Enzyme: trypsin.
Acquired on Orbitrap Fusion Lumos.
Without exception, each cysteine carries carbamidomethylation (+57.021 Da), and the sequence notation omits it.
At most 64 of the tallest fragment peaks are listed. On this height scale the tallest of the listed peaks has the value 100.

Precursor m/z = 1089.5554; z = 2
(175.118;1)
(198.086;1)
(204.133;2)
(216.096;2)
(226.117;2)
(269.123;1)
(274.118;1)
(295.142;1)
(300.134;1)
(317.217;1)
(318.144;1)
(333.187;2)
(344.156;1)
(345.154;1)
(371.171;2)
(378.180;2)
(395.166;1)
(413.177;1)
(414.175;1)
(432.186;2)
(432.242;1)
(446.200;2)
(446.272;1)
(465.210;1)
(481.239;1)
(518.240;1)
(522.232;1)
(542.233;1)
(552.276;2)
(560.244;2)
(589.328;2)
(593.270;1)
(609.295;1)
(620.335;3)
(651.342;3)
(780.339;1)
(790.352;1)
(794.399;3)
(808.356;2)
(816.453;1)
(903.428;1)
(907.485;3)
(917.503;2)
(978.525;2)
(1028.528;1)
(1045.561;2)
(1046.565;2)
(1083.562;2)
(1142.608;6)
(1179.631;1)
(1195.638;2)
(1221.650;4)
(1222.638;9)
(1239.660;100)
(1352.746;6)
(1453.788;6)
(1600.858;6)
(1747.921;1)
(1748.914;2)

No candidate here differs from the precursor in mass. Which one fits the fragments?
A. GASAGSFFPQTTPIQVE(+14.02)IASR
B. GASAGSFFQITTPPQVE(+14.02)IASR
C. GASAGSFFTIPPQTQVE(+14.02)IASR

Final answer: C, GASAGSFFTIPPQTQVE(+14.02)IASR. Per candidate, the matched b and y ions number 10 for A, 10 for B and 16 for C.

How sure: 90%
Labelled peaks:
- 175.118: y1
- 198.086: b3-H2O
- 216.096: b3
- 226.117: internal-PQ
- 269.123: b4-H2O
- 295.142: internal-FF
- 333.187: y3
- 344.156: b5
- 413.177: b6-H2O
- 446.272: y4
- 552.276: internal-PPQTQ
- 560.244: b7-H2O
- 589.328: y5
- 620.335: y11++
- 651.342: internal-PPQTQV
- 808.356: b9-H2O
- 816.453: y7
- 917.503: y8
- 1028.528: y9-NH3
- 1045.561: y9
- 1046.565: y9 M+1
- 1142.608: y10
- 1221.650: y11-H2O
- 1222.638: y11-NH3
- 1239.660: y11
- 1352.746: y12
- 1453.788: y13
- 1600.858: y14
- 1747.921: y15
- 1748.914: y15 M+1